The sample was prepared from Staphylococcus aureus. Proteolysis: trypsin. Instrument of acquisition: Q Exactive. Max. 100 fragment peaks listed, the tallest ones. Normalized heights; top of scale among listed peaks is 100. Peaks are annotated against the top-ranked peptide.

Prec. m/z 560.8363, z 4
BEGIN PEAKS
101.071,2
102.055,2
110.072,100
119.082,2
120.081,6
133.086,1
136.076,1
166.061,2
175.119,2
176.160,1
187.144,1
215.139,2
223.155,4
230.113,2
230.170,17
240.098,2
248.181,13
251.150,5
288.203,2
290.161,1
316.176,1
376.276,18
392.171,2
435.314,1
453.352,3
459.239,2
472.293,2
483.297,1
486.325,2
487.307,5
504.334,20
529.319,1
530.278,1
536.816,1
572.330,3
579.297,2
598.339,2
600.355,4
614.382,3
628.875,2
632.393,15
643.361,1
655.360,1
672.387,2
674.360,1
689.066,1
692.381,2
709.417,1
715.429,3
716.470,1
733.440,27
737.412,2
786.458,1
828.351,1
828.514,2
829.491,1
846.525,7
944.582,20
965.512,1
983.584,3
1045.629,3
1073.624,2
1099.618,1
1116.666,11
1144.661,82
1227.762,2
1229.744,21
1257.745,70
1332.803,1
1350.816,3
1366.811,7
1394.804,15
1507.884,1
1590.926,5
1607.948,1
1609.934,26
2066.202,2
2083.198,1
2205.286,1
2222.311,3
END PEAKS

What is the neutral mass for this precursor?
2239.316 Da, the result of (m/z minus 1.00728) times 4.

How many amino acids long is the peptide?
A total of 13 residues.

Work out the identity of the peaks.
101.071,Q immonium
102.055,E immonium
110.072,H immonium
187.144,internal LT-CO
215.139,internal LT
223.155,internal IH-CO
230.113,internal TQ
230.170,cleaved tag
251.150,internal IH
376.276,y(1)+
486.325,y(2)-H2O+
487.307,y(2)-NH3+
504.334,y(2)+
614.382,y(3)-H2O+
632.393,y(3)+
715.429,y(4)-H2O+
716.470,b(2)+
733.440,y(4)+
828.514,y(5)-H2O+
829.491,y(5)-NH3+
846.525,y(5)+
944.582,b(4)+
983.584,y(6)+
1045.629,a(5)+
1073.624,b(5)+
1116.666,a(6)+
1144.661,b(6)+
1229.744,a(7)+
1257.745,b(7)+
1366.811,a(8)+
1394.804,b(8)+
1507.884,b(9)+
1590.926,b(10)-H2O+

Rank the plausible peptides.
(tmt)-EK(tmt)LDEAIHLTQQK(tmt)
Assignment confidence: high, 99%
Other contenders: n/a

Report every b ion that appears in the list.
b2, b4, b5, b6, b7, b8 and b9.